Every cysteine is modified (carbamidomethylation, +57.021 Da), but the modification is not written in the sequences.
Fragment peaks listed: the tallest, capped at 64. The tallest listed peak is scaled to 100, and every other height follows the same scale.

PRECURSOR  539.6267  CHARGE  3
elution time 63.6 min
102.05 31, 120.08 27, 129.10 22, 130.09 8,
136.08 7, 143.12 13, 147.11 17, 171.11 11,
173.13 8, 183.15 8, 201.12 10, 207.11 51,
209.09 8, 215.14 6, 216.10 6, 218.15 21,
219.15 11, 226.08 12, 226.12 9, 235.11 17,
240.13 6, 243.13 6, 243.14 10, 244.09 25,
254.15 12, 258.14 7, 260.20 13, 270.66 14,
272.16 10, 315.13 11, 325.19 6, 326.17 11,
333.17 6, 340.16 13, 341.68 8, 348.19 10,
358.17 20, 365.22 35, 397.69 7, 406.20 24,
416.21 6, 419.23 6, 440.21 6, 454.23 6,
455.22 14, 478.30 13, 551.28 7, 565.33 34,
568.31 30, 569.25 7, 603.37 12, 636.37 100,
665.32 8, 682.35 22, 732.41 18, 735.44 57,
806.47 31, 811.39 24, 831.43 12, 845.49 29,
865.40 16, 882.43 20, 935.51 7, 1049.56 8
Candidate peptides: {"NKDPINEAVASIFAK": "99%"}
PTMs: none | Molecular formula: C72H117N19O23 | Share of listed intensity explained: 78% | Backbone bonds with an ion: 13 of 14 | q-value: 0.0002
Peak annotations: 102.05 immonium E; 120.08 immonium F; 129.10 y(1)-H2O; 130.09 y(1)-NH3; 143.12 internal AV-CO; 147.11 y(1); 171.11 internal AV; 201.12 y(2)-NH3; 216.10 internal NE-CO; 218.15 y(2); 226.08 internal NE-H2O; 226.12 b(2)-NH3; 240.13 internal VAS-H2O; 243.14 b(2); 244.09 internal NE; 254.15 internal ASI-H2O; 258.14 internal VAS; 272.16 internal ASI; 315.13 internal NEA; 325.19 internal PIN; 326.17 internal DPI; 333.17 b(6)-NH3^2+; 340.16 b(3)-H2O; 341.68 b(6)^2+; 348.19 y(3)-NH3; 358.17 b(3); 365.22 y(3); 397.69 b(7)-NH3^2+; 406.20 b(7)^2+; 419.23 internal ASIF; 440.21 internal DPIN; 454.23 internal PINE; 455.22 b(4); 478.30 y(4); 551.28 b(5)-NH3; 565.33 y(5); 568.31 b(5); 636.37 y(6); 665.32 b(6)-NH3; 682.35 b(6); 735.44 y(7); 806.47 y(8); 811.39 b(7); 865.40 b(8)-NH3; 882.43 b(8); 935.51 y(9); 1049.56 y(10)

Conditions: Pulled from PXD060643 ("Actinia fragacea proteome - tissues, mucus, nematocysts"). organism=Actinia fragacea. Sample details: material: nematocysts; extract: SDT buffer protein extract, trypsin digest. The protease here was trypsin. The mass spectrometer used for acquisition was Q Exactive HF.